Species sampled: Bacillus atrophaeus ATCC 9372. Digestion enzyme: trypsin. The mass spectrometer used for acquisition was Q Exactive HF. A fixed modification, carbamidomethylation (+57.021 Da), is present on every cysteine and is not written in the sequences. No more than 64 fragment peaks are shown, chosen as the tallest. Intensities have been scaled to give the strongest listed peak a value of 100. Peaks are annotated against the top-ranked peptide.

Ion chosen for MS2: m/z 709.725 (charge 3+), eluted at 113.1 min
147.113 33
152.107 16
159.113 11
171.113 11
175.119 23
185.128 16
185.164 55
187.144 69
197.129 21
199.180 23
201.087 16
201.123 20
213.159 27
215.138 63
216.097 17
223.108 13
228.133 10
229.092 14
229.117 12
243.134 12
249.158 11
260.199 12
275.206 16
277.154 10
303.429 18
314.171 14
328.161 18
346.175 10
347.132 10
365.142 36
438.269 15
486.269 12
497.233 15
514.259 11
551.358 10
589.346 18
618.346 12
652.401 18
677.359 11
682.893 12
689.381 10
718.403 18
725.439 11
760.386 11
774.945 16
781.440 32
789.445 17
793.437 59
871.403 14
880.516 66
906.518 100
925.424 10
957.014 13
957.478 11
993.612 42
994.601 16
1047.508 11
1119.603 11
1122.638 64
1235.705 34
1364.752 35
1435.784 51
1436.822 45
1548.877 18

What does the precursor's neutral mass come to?
Multiplying (m/z − 1.00728) by 3 gives a neutral mass of 2126.153 Da.

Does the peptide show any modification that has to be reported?
No, none to report.

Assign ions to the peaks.
y1+ at 147.113, y2+ at 275.206, y3+ at 438.269, y4+ at 551.358, y5+ at 652.401, y6+ at 781.440, y7+ at 880.516, y8+ at 993.612, y9+ at 1122.638, y10+ at 1235.705, y11+ at 1364.752, y11++ at 682.893, y12+ at 1435.784, y12++ at 718.403, y13+ at 1548.877, y13++ at 774.945, y16++ at 957.014, b2+ at 215.138, b2-H2O+ at 197.129, a2+ at 187.144, int. LA at 185.128, int. IV-CO at 185.164, int. AE at 201.087, int. VE-CO at 201.123, int. IV at 213.159, int. TN at 216.097, int. VE at 229.117, int. EL at 243.134, int. YL-CO at 249.158, int. YL at 277.154, int. LAE at 314.171, int. NSY-H2O at 347.132, int. NSY at 365.142

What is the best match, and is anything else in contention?
LTNSYLAELEIVETLYKK
Probability: 0.99
Looks chimeric with: SVNNVLGFPGIFR [z=2] - y1+ at 175.119, b5+ at 514.259, y5+ at 589.346, y7+ at 793.437, y8+ at 906.518